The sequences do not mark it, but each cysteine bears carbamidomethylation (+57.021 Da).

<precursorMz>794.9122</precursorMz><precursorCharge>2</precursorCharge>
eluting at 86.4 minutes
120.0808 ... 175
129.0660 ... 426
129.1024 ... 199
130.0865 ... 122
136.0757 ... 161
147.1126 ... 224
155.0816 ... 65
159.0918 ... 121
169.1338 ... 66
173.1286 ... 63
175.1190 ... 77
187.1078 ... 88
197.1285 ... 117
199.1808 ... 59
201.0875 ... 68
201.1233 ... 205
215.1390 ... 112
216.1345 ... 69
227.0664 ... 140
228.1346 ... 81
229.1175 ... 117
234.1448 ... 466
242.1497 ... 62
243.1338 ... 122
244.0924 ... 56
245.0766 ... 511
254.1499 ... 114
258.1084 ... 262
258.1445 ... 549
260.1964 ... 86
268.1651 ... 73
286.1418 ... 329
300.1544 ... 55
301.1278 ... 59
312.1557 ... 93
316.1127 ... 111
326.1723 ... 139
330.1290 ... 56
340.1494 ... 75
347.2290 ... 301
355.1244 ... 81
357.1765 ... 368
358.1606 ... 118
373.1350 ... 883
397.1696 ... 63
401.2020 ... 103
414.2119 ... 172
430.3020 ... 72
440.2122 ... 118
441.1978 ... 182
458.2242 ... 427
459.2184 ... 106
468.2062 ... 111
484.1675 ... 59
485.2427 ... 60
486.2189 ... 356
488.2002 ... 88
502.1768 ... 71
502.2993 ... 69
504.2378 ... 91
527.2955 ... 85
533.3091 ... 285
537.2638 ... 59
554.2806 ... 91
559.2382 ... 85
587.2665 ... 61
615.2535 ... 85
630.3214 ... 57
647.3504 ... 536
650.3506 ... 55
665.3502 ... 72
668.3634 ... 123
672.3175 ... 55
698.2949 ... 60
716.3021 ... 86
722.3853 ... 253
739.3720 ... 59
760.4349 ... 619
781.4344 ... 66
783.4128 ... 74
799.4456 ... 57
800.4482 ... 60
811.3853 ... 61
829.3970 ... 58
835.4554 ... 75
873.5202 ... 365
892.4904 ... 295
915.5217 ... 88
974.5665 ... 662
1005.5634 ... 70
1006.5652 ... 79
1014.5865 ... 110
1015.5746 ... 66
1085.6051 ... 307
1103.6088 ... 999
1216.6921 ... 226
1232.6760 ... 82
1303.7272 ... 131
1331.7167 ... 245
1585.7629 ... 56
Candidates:
#1 GAEDIETLLNWLSK (very strong)
Mods: none | Calculated mass: 1587.8144 Da | Precursor mass error: -2.9 ppm | Matched intensity: 64% | Cleavages seen: 12 of 13 | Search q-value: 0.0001 | From protein: Lysosomal Pro-X carboxypeptidase (PSYICH_LOCUS4992, A0A9P0CNG3) | Species: Psylliodes chrysocephalus
Peak labels:
147.1126 y_1+
234.1448 y_2+
347.2290 y_3+
533.3091 y_4+
647.3504 y_5+
760.4349 y_6+
873.5202 y_7+
974.5665 y_8+
1103.6088 y_9+
1216.6921 y_10+
1331.7167 y_11+
129.0660 b_2+
258.1084 b_3+
373.1350 b_4+
486.2189 b_5+
716.3021 b_7+
829.3970 b_8+
129.1024 y_1-H2O+
130.0865 y_1-NH3+
216.1345 y_2-H2O+
630.3214 y_5-NH3+
1085.6051 y_9-H2O+
355.1244 b_4-H2O+
468.2062 b_5-H2O+
698.2949 b_7-H2O+
811.3853 b_8-H2O+
458.2242 a_5+
173.1286 LS-CO internal
197.1285 TL-H2O internal
201.0875 AE internal
201.1233 LS internal
215.1390 TL internal
227.0664 ED-H2O internal
228.1346 LN internal
229.1175 DI internal
243.1338 IE internal
245.0766 ED internal
301.1278 NW internal
316.1127 AED internal
340.1494 EDI-H2O internal
358.1606 EDI internal
414.2119 LNW internal
527.2955 LLNW internal
159.0918 W immonium

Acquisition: Sample from Psylliodes chrysocephalus. Recorded for this sample: material: whole body, adult females (pool of 4). Enzymatic digestion was performed using trypsin. Spectra were acquired by HCD fragmentation; the instrument was Q Exactive.